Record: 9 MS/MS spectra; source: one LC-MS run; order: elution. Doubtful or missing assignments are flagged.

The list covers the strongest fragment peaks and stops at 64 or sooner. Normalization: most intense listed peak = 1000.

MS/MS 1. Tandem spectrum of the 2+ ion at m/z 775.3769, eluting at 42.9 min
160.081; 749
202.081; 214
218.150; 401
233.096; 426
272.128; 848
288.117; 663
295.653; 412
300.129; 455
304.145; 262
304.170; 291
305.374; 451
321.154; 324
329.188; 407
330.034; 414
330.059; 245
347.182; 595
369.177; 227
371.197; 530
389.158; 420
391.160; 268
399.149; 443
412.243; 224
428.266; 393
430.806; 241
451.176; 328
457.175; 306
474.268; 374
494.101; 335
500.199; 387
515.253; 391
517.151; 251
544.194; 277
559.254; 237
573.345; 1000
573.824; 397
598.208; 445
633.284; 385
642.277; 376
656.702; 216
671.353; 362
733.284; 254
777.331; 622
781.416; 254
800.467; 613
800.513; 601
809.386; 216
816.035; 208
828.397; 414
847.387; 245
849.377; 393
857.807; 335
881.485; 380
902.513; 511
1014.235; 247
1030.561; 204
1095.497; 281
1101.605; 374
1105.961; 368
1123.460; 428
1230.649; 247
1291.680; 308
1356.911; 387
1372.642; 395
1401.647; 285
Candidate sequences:
1) MTSEAETNIVAVER, 0.90
Molecular formula: C63H108N18O25S | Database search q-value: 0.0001 | Order not fixed by the main ion series: M1-T2, E6-T7, N8-I9, A11-V12, E13-R14
Peak labels:
b2: 233.096
y2: 304.170
y4: 474.268
y5: 573.345
y7: 800.467
y9: 1030.561
y10: 1101.605
y11: 1230.649

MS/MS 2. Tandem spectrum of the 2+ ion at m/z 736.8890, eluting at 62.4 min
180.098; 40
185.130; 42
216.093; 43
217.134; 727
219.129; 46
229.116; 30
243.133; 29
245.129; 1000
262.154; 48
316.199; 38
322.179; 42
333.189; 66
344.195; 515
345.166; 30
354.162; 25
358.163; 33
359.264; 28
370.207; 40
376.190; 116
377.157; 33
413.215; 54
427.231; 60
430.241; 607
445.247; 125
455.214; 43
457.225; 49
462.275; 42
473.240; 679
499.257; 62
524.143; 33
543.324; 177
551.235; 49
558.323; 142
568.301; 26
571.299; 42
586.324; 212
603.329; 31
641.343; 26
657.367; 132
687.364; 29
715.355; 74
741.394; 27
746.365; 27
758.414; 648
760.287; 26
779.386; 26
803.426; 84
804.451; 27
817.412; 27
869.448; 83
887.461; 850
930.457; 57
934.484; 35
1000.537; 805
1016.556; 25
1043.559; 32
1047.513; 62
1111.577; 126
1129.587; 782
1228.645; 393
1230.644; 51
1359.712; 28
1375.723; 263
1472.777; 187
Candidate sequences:
1) PFVELETNLPASR, 0.99
Molecular formula: C66H105N17O21 | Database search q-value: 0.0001 | Order not fixed by the main ion series: S12-R13
Peak labels:
a2: 217.134
int(VE): 229.116
int(EL): 243.133
b2: 245.129
y2: 262.154
a3: 316.199
y3: 333.189
b3: 344.195
int(FVE): 376.190
y4-17: 413.215
y4: 430.241
a4: 445.247
b4: 473.240
y5: 543.324
b5: 586.324
y6: 657.367
b6: 715.355
y7-17: 741.394
y7: 758.414
y8-18: 869.448
y8: 887.461
b8: 930.457
y9: 1000.537
b9: 1043.559
y10-18: 1111.577
y10: 1129.587
y11: 1228.645
y12: 1375.723
precursor: 1472.777

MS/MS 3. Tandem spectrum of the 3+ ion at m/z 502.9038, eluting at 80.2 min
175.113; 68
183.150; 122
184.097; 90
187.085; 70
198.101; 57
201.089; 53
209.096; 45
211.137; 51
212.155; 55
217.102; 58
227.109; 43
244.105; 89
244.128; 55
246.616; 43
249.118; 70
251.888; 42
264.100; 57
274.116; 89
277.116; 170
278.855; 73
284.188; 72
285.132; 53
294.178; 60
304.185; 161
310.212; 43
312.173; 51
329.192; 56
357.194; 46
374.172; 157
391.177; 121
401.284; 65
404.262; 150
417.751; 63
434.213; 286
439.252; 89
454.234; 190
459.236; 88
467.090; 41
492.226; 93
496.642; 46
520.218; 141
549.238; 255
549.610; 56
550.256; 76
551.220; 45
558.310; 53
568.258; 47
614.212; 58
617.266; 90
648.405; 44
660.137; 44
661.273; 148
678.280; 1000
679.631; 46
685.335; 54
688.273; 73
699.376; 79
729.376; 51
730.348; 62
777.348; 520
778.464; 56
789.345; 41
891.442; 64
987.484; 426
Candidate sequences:
1) GWFEPLVEDMQR, 0.99
Molecular formula: C68H99N17O20S | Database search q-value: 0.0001 | Order not fixed by the main ion series: G1-W2, F3-E4, M10-R12
Peak labels:
y3-17^2: 209.096
b2: 244.105
int(FE): 277.116
int(PLV): 310.212
y3: 434.213
int(EPLV): 439.252
b4: 520.218
y4: 549.238
y9-17^2: 550.256
b5: 617.266
y5: 678.280
b6: 730.348
y6: 777.348
y8: 987.484

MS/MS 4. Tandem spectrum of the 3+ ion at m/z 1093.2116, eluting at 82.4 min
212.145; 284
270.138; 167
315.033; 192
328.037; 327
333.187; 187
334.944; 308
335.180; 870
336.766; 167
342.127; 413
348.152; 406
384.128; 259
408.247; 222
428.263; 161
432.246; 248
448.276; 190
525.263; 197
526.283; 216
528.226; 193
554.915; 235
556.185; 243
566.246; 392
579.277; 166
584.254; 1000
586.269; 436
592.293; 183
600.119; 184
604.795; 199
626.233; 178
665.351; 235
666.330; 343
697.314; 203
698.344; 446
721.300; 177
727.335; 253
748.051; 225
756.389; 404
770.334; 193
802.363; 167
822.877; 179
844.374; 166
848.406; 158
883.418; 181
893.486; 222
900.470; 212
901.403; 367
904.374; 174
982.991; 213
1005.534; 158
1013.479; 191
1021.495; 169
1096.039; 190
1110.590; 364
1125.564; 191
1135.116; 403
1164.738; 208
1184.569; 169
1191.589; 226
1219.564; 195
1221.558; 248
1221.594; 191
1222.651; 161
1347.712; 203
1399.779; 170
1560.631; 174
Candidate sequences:
1) IPEDEIWQPEPESVDVPARPITNTFLER, 0.60
2) anything else, 0.40
Peak labels:
y5^2: 333.187
b5-18: 566.246
b5: 584.254
y5: 665.351
b7: 883.418
y20-17^2: 1125.564
b10-18: 1219.564
y23^2: 1347.712

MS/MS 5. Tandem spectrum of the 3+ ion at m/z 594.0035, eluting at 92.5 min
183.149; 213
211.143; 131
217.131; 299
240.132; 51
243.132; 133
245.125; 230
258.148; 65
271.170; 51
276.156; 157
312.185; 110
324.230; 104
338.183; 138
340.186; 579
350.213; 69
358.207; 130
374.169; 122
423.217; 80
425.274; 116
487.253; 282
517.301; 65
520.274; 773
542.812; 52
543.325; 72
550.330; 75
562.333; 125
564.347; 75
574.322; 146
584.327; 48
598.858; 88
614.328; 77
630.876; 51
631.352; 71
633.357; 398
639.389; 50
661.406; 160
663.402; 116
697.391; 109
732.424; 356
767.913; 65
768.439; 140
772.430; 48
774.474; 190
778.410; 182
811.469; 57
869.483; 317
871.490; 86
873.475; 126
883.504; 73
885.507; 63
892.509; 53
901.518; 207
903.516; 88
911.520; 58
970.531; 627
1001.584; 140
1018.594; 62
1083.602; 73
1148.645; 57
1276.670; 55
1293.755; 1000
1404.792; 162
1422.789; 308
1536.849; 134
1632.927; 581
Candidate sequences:
1) FPLEPLITHVLPFEK, 0.99
Molecular formula: C88H134N18O21 | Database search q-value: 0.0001 | Order not fixed by the main ion series: E14-K15
Peak labels:
int(PL-28): 183.149
int(PL): 211.143
a2: 217.131
int(LE): 243.132
b2: 245.125
y2-18: 258.148
y2: 276.156
int(PLE): 340.186
b3: 358.207
int(PFE): 374.169
y3: 423.217
int(PLIT): 425.274
b4: 487.253
y4: 520.274
int(PLITH): 562.333
b10^2: 574.322
y10^2: 598.858
b11^2: 630.876
y5: 633.357
int(PLEPLI): 663.402
b6: 697.391
y6: 732.424
y13^2: 768.439
y7: 869.483
b8: 911.520
y8: 970.531
y9: 1083.602
y11: 1293.755
y12-18: 1404.792
y12: 1422.789
y14: 1632.927

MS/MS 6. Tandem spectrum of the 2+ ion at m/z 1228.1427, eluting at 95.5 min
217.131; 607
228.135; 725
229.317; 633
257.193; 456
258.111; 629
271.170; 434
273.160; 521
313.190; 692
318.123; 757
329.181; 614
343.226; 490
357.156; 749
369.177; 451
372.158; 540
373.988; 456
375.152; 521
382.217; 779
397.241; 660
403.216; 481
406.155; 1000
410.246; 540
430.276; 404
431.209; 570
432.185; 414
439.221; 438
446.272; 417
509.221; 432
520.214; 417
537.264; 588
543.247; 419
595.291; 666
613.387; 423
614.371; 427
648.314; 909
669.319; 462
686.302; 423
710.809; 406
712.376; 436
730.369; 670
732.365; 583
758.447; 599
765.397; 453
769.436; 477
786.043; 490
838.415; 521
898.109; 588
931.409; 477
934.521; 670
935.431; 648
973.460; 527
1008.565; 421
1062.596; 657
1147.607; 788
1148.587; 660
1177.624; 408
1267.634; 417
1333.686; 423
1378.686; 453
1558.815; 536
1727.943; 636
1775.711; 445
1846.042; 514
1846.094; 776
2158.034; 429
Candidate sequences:
1) GVAALTTDPAVQAIVLDTASDALDK, 0.60
2) anything else, 0.40
Peak labels:
b3: 228.135
y6: 648.314
y9: 935.431
b13-18: 1177.624
y15: 1558.815

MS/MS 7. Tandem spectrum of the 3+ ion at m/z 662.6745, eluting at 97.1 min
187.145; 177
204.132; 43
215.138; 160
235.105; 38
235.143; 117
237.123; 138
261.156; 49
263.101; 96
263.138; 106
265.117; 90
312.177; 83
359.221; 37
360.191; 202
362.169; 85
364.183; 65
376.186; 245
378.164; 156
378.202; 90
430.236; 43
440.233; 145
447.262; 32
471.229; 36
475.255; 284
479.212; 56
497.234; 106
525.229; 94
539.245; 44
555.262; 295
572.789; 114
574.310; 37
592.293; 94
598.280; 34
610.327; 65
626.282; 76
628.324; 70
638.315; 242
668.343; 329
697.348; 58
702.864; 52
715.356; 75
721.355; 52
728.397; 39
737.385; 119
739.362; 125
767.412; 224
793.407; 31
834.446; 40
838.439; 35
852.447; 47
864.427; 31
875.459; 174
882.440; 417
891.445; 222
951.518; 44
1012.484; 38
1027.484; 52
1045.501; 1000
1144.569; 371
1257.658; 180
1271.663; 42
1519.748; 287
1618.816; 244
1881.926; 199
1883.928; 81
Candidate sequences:
1) LQSGELSPEAVFFTYLGK, 0.90
Molecular formula: C93H140N20O28 | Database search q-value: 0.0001 | Order not fixed by the main ion series: L1-L6, P8-A10, F13-L16, G17-K18
Peak labels:
y2: 204.132
b5-18: 497.234
b6: 628.324
b7-18: 697.348
b7: 715.356
y6: 728.397
y16-17^2: 864.427
y7: 875.459
b10: 1012.484
y11: 1271.663

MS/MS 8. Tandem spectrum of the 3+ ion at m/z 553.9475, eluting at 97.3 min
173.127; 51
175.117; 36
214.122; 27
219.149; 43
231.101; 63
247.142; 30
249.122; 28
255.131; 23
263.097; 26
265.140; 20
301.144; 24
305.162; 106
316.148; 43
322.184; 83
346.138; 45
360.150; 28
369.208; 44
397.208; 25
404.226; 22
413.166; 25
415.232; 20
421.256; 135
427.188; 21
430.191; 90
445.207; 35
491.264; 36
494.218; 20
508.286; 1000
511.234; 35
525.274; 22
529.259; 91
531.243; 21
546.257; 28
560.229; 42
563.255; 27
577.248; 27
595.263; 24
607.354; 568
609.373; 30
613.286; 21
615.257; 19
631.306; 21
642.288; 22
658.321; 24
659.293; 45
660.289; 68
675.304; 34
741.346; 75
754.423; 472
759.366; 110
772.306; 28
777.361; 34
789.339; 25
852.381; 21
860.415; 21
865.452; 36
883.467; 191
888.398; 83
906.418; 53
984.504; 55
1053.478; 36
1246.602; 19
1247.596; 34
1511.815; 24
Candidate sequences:
1) VNSLDFTEFVSVFR, 0.99
Molecular formula: C77H114N18O23 | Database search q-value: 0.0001 | Order not fixed by the main ion series: V1-N2, S3-L4
Peak labels:
y1: 175.117
b2: 214.122
int(FV-28): 219.149
int(FV): 247.142
int(FT): 249.122
y2-17: 305.162
int(SLD): 316.148
y2: 322.184
y6-17^2: 369.208
b4-17: 397.208
y3-17: 404.226
y3: 421.256
int(NSLD): 430.191
y4-17: 491.264
y4: 508.286
b5: 529.259
y5: 607.354
b6-18: 658.321
b6-17: 659.293
y6: 754.423
b7-18: 759.366
y7-18: 865.452
y7: 883.467
b8-18: 888.398
b8: 906.418
y8: 984.504
b9: 1053.478
y10: 1246.602

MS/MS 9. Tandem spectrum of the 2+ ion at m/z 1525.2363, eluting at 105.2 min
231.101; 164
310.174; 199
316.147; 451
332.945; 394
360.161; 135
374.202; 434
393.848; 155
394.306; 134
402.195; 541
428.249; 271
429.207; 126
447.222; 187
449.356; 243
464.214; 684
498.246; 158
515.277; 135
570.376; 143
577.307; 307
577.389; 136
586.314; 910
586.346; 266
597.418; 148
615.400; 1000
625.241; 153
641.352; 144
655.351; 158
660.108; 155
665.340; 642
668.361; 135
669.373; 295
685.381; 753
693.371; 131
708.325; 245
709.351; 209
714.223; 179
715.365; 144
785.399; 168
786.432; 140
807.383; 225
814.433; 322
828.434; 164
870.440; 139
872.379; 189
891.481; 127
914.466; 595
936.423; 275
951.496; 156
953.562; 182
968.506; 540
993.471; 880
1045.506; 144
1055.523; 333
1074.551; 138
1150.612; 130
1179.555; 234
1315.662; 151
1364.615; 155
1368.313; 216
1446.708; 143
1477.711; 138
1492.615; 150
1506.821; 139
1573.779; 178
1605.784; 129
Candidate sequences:
1) SSNLLAVETASLEEQLQGWGEVMLMADK, 0.90
Molecular formula: C131H213N33O46S2 | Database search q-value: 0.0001 | Order not fixed by the main ion series: S1-L4, T9-E13, Q17-G18, G20-V22, M25-K28
Peak labels:
y3-17: 316.147
a4: 374.202
b4: 402.195
int(SNLL): 428.249
y4: 464.214
b5-17: 498.246
b5: 515.277
y5: 577.307
b6: 586.314
b7-17: 668.361
b7: 685.381
y6: 708.325
a8: 786.432
b8: 814.433
b10-18: 968.506
y9: 993.471
b11-18: 1055.523
y10: 1179.555
b13: 1315.662
y12: 1364.615
y13: 1477.711
y14: 1605.784

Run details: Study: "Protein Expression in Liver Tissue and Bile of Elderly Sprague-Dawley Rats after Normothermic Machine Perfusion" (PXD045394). In terms of species, the sample is from Rattus norvegicus. Proteolysis was carried out with trypsin. Run on impact II.